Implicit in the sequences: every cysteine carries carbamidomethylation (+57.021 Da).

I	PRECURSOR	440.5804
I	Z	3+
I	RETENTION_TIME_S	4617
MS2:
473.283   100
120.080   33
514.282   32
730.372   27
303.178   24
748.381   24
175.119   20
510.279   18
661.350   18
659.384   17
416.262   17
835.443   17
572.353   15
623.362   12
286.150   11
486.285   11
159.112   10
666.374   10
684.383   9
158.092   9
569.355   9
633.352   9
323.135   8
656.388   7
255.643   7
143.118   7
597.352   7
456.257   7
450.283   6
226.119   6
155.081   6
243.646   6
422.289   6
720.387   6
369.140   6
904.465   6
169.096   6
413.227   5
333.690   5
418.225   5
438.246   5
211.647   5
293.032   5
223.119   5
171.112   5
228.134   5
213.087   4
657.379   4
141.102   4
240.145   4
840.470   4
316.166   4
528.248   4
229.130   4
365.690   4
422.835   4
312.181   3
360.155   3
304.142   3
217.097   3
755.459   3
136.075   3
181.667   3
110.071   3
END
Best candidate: M[Oxidation]RPLFSVGLGAR - 0.99
Molecular formula: C58H98N18O15S; Bonds covered: 8 of 11; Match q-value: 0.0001; Source protein: Epimerase family protein Rv2216 (Rv2216, P9WGP7); Observed mass: 1318.719 Da
Peaks accounted for:
- 473.283: y5
- 120.080: imm. F
- 514.282: b4
- 730.372: b6-H2O
- 303.178: y3
- 748.381: b6
- 175.119: y1
- 661.350: b5
- 659.384: y7
- 416.262: y4
- 572.353: y6
- 286.150: y3-NH3
- 486.285: a4
- 684.383: b6-CH4SO
- 158.092: y1-NH3
- 633.352: a5
- 597.352: b5-CH4SO
- 456.257: y5-NH3
- 450.283: b4-CH4SO
- 720.387: a6
- 904.465: b8
- 228.134: internal GLG
- 240.145: b2-CH4SO
- 840.470: b8-CH4SO
- 229.130: y2-NH3
- 365.690: b6-H2O^2+
- 304.142: b2
Likely also present: LGPAFPDLPTHR [z=3] - b2 171.112, y2 312.181, y3 413.227, y4 510.279, y5 623.362, y7 835.443

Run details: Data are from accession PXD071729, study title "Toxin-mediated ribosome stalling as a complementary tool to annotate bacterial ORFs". Sample source (organism): Mycobacterium tuberculosis H37Rv. Peptides were generated by digestion with trypsin. Instrument for these spectra: Orbitrap Eclipse.